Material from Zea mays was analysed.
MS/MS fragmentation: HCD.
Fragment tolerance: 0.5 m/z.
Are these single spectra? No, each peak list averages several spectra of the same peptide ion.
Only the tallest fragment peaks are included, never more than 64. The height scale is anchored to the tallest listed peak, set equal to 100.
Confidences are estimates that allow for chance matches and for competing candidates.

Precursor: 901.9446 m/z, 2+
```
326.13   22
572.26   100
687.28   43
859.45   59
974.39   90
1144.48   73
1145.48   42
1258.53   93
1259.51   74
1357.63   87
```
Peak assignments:
- 572.26: y4
- 687.28: y5
- 859.45: y7
- 974.39: y8
- 1144.48: y10
- 1258.53: y11
- 1357.63: y12
- 1145.48: y10 M+1
- 1259.51: y11 M+1
Possible peptides:
1. FQGIVNGIDTADWNPR: 0.90
Mods: none; Intensity explained: 97%; Bonds covered: 7 of 15